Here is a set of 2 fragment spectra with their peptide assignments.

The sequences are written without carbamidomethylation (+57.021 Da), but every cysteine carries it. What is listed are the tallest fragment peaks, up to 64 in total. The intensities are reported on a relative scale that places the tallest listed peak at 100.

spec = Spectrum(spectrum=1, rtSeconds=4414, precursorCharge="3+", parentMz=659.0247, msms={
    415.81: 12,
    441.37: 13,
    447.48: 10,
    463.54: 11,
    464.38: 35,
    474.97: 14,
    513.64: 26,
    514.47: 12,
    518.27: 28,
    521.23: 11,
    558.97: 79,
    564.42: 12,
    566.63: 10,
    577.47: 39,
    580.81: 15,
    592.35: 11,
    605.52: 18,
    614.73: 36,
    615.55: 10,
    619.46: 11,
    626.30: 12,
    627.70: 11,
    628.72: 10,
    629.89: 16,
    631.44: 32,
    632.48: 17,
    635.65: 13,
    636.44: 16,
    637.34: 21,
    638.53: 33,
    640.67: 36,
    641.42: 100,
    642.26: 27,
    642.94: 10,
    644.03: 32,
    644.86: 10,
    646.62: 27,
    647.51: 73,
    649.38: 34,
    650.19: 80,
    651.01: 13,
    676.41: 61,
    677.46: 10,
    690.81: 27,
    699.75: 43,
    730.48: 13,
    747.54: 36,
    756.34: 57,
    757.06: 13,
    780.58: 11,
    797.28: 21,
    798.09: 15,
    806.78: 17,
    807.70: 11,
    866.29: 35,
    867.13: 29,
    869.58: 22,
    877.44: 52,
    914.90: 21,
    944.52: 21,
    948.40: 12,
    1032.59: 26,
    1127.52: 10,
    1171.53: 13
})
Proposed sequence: K(+6.02)YETDCPLNTAVITPLK(+6.02) (90%)
Calculated mass: 1974.0535 Da
Labelled peaks:
  650.19 b11++
  676.41 y6
  756.34 b13++
  699.75 b12++
  577.47 y5
  614.73 b10++
  747.54 y7
  464.38 y4
  730.48 y7-NH3
  564.42 b9++
  626.30 b5-NH3
  677.46 y6 isotope
  1127.52 b9

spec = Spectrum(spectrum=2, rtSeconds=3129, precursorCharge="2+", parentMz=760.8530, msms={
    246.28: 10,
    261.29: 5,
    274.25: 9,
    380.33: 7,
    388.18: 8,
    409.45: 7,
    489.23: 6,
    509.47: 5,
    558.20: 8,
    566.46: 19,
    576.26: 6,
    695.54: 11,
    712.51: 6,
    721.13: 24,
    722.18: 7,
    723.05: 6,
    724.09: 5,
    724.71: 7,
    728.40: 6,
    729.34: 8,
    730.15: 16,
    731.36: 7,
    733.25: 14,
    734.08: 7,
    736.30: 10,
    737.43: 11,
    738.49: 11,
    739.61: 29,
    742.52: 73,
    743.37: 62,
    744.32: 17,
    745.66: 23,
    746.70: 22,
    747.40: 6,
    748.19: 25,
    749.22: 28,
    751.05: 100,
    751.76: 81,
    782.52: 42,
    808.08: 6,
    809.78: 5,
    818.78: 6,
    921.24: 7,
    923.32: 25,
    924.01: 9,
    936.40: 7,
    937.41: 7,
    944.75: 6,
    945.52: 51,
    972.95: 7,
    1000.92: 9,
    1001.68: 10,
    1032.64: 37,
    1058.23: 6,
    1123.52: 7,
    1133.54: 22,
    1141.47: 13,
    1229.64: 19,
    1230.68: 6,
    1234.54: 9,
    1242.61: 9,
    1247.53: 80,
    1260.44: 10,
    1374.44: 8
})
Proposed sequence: CINTSYSEGELNK(+6.02) (99%)
Calculated mass: 1519.6920 Da
Labelled peaks:
  751.76 precursor-H2O++
  1247.53 y11
  945.52 y8
  782.52 y7
  1032.64 y9
  739.61 b6
  1133.54 y10
  566.46 y5
  1229.64 y11-H2O
  1141.47 b10
  695.54 y6
  246.28 a2
  274.25 b2
  388.18 b3
  558.20 b5-H2O
  1123.52 b10-H2O
  937.41 b8-H2O
  380.33 y3
  576.26 b5
  489.23 b4
  509.47 y4

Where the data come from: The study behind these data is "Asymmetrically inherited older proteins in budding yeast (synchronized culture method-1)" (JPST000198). The sample comes from Saccharomyces cerevisiae. The peptides come from proteins digested with trypsin. Instrument | LTQ Orbitrap. Fragment m/z values are accurate only to about 0.5.